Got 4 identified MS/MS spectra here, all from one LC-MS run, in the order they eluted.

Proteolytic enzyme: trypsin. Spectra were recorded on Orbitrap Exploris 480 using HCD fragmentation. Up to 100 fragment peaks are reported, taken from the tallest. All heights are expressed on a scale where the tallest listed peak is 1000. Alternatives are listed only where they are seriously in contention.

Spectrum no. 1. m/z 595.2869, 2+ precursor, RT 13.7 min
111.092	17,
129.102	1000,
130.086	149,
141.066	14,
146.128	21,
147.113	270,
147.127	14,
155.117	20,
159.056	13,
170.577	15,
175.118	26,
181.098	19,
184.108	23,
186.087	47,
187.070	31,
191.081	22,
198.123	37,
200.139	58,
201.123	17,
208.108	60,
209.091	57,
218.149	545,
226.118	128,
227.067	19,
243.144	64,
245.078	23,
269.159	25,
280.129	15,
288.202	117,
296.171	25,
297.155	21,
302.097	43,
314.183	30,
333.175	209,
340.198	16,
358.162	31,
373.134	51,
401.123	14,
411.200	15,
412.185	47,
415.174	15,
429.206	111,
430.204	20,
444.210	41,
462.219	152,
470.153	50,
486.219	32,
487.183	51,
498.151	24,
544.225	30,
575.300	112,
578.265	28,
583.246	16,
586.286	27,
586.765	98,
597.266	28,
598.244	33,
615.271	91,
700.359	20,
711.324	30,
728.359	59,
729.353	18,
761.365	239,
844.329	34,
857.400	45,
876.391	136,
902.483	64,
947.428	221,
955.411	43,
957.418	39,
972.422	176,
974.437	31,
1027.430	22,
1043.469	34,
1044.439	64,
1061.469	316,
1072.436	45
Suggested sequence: KNAN[Deamidated]GEIEDAK (almost certain, 99%)
Formula: C48H80N14O21
Peak identities: 129.102 = y1-H2O, 130.086 = y1-NH3, 147.113 = y1, 186.087 = internal-NA, 187.070 = internal-AN[Deamidated], 200.139 = y2-H2O, 201.123 = y2-NH3, 218.149 = y2, 226.118 = b2-NH3, 227.067 = internal-ED-H2O, 243.144 = b2, 245.078 = internal-ED, 296.171 = b3-H2O, 297.155 = b3-NH3, 302.097 = internal-N[Deamidated]GE, 314.183 = b3, 333.175 = y3, 358.162 = internal-IED, 373.134 = internal-AN[Deamidated]GE, 411.200 = b4-H2O, 412.185 = b4-NH3, 429.206 = b4, 444.210 = y4-H2O, 462.219 = y4, 575.300 = y5, 586.286 = precursor-H2O 2+, 597.266 = b6-H2O, 598.244 = b6-NH3, 615.271 = b6, 700.359 = a7, 711.324 = b7-NH3, 728.359 = b7, 761.365 = y7, 857.400 = b8, 876.391 = y8, 947.428 = y9, 972.422 = b9, 1043.469 = b10, 1044.439 = y10-NH3, 1061.469 = y10

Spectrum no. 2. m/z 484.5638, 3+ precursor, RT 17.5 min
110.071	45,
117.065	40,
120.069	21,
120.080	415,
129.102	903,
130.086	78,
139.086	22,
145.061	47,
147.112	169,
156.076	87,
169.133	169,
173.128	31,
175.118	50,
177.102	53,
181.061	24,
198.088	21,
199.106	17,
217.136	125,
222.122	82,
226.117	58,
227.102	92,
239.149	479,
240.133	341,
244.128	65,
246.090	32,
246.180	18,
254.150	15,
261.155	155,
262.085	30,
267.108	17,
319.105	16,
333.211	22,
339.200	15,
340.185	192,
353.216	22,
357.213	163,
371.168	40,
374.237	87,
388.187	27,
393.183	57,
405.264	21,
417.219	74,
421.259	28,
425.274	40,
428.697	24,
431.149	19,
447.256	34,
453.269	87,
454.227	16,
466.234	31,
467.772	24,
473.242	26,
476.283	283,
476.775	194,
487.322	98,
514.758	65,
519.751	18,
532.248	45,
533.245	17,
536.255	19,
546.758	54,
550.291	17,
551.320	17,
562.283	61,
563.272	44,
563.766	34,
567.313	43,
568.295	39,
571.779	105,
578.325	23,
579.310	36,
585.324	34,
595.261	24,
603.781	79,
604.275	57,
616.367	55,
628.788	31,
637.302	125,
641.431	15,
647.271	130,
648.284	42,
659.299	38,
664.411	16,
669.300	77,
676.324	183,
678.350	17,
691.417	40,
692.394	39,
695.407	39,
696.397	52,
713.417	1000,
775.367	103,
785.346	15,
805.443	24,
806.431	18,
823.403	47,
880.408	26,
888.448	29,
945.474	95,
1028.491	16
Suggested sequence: IMNM[Oxidation]GLKDDNQR picked at isotope +1 (highly likely, 90%)
Formula: C57H99N19O21S2
Peak identities: 175.118 = y1, 217.136 = a2, 388.187 = y6 2+, 417.219 = y3, 473.242 = y8 2+, 514.758 = y9-CH4SO 2+, 532.248 = y4, 546.758 = y9 2+, 571.779 = y10-CH4SO 2+, 595.261 = y10-NH3 2+, 603.781 = y10 2+, 637.302 = y11-CH4SO 2+, 647.271 = y5, 659.299 = b6-NH3, 669.300 = y11 2+, 676.324 = b6, 775.367 = y6, 888.448 = y7, 945.474 = y8

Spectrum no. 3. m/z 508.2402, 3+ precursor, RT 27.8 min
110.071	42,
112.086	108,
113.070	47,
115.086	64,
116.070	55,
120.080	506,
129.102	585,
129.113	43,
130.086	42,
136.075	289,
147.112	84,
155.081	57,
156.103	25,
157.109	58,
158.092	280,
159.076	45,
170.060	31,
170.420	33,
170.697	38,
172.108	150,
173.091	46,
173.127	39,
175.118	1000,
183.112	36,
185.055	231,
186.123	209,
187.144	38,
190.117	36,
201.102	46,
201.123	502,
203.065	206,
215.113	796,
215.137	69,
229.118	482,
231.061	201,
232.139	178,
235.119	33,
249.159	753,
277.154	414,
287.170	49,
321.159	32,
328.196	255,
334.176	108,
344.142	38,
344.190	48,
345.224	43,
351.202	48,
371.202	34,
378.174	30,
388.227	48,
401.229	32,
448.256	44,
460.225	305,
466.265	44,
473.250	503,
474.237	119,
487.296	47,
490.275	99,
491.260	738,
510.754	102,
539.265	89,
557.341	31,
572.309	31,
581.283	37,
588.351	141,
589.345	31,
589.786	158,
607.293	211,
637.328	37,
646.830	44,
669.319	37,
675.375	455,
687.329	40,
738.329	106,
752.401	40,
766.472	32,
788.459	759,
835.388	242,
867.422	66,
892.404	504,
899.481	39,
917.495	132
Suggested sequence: DDLTGKGPMFGNNR picked at isotope +1 (almost certain, 99%)
Formula: C63H100N20O22S
Peak identities: 112.086 = imm. R-NH3, 120.080 = imm. F, 129.113 = imm. R, 157.109 = y1-H2O, 158.092 = y1-NH3, 175.118 = y1, 203.065 = a2, 231.061 = b2, 287.170 = internal-TGK, 344.142 = b3, 344.190 = internal-TGKG, 460.225 = y4, 510.754 = y9 2+, 539.265 = y10 2+, 589.786 = y11 2+, 607.293 = y5, 637.328 = y12-H2O 2+, 669.319 = b7-H2O, 687.329 = b7, 738.329 = y6, 835.388 = y7, 892.404 = y8

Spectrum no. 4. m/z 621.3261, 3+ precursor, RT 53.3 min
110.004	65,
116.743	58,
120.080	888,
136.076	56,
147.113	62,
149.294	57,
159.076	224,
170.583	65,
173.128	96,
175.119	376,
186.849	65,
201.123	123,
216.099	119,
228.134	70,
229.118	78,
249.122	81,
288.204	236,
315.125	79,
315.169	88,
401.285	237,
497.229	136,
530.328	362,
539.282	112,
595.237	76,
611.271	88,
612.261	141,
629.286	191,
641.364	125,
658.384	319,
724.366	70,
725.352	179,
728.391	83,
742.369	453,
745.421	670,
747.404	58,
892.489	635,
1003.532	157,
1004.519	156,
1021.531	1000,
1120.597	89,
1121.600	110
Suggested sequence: N[Deamidated]AQSLNLVEFSQEIIR (highly likely, 95%)
Formula: C81H132N22O28
Peak identities: 120.080 = imm. F, 159.076 = a2, 173.128 = internal-SL-CO, 175.119 = y1, 201.123 = internal-SL, 216.099 = internal-QS, 228.134 = internal-LN, 229.118 = internal-VE, 288.204 = y2, 315.125 = b3, 401.285 = y3, 497.229 = b5-H2O, 530.328 = y4, 611.271 = b6-H2O, 612.261 = b6-NH3, 629.286 = b6, 641.364 = y5-NH3, 658.384 = y5, 724.366 = b7-H2O, 725.352 = b7-NH3, 728.391 = y6-NH3, 742.369 = b7, 745.421 = y6, 892.489 = y7, 1003.532 = y8-H2O, 1004.519 = y8-NH3, 1021.531 = y8, 1120.597 = y9, 1121.600 = y9 isotope